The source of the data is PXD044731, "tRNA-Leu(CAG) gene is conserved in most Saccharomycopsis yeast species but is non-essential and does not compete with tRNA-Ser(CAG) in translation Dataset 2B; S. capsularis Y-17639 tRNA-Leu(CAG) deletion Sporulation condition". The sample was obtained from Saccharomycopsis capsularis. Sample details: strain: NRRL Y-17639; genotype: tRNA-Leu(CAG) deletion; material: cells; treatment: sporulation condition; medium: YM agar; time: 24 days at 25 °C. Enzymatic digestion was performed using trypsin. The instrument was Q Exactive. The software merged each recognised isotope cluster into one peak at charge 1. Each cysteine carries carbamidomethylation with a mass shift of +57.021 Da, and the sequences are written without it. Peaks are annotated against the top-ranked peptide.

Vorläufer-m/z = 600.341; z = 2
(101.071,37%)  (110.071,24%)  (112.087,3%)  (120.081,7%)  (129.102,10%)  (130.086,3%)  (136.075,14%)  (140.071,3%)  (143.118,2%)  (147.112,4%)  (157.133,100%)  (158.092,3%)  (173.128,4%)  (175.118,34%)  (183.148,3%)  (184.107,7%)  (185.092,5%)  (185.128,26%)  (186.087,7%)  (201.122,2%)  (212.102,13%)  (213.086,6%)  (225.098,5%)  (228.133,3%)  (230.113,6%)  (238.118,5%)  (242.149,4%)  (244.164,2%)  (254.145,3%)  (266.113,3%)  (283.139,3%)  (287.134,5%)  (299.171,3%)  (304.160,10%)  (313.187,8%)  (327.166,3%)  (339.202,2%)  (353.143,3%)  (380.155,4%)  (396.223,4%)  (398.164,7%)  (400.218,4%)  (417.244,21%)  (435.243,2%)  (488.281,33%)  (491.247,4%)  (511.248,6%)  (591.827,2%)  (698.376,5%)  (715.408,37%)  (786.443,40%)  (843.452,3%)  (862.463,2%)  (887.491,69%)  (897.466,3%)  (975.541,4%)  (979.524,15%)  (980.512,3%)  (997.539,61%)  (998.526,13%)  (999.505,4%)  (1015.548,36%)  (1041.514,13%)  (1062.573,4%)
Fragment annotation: 175.118 y1, 304.160 y2, 417.244 y3, 488.281 y4, 715.408 y6, 786.443 y7, 887.491 y8, 1015.548 y9, 185.128 b2, 313.187 b3, 158.092 y1-NH3, 287.134 y2-NH3, 400.218 y3-NH3, 698.376 y6-NH3, 435.243 y8-H2O++, 997.539 y9-H2O, 998.526 y9-NH3, 396.223 b4-H2O, 157.133 a2, 591.827 precursor-NH3++, 186.087 internal-AN, 212.102 internal-QT-H2O, 228.133 internal-NL, 230.113 internal-QT, 242.149 internal-IQ, 299.171 internal-ANL, 101.071 Imm-Q, 112.087 Imm-R-NH3
Peptide matches:
1. AIQTANLALER, almost certain, 99%
Molecular formula: C51H90N16O17
Calculated mass: 1198.6670 Da
Matched intensity: 75%
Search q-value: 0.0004
From protein: phosphoglycerate mutase (2,3-diphosphoglycerate-dependent) (DASC09_027150, A0AAV5QM16)
Location: 62-72
Precursor neutral mass: 1198.667 Da